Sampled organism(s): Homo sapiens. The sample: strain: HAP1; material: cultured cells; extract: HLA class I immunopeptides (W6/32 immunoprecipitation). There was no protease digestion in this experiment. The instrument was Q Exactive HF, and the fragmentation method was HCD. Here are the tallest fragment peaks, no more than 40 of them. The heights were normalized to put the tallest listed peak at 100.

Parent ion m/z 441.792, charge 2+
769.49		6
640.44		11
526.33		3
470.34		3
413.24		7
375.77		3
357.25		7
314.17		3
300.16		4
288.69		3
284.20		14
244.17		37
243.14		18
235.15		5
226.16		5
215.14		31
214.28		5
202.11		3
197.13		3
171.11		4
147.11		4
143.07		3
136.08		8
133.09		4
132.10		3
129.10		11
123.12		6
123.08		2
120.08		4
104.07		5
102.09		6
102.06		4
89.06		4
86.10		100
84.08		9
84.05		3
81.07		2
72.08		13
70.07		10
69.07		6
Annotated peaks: y1 +K = 147.11 | y2 +P = 244.17 | y3 +L = 357.25 | y4 +I = 470.34 | y6 +AV = 640.44 | y7 +E = 769.49 | b2 +LE = 243.14 | b3 +A = 314.17 | b4 +V = 413.24 | b5 +I = 526.33 | y1-H2O = 129.10 | y2-H2O = 226.16 | a2 = 215.14 | internal AV = 171.11 | internal AVI = 284.20 | internal EAV = 300.16 | imm(P) = 70.07 | imm(V) = 72.08 | imm(E-H2O) = 84.05 | imm(K-NH3) = 84.08 | imm(L/I) = 86.10 | imm(E) = 102.06
Plausible peptides: {"LEAVILPK": "99%"}
Formula: C42H75N9O11
Theoretical neutral mass: 881.5586 Da
Explained intensity: 81%
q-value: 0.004
Organism: Homo sapiens
Neutral mass: 881.569 Da
Stretches of unproven order: none